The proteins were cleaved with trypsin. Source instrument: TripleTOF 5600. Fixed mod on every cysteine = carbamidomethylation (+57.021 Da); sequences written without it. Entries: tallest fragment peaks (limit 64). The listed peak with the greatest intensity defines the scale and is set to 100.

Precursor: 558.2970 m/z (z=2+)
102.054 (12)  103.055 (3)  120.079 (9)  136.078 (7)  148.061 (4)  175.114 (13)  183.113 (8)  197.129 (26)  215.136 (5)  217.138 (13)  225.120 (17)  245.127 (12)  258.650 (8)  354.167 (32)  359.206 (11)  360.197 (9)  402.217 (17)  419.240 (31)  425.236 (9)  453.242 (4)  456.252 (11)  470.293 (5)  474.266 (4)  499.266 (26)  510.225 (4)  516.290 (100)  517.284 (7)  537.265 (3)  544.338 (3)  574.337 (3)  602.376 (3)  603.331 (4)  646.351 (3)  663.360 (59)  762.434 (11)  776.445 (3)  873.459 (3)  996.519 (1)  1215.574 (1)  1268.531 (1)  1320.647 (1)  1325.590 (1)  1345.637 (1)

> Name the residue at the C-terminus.
The residue is arginine (R).

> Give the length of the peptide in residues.
9 residues long.

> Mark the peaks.
E immonium 102.054; F immonium 120.079; a2 197.129; b2 225.120; internal FP 245.127; y4^2 258.650; b3 354.167; y3-17 402.217; y3 419.240; a4 425.236; b4 453.242; y4-17 499.266; y4 516.290; y5 663.360; y6 762.434; y7-18 873.459

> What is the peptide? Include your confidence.
(pyro)-QIEVFPPFR - almost certain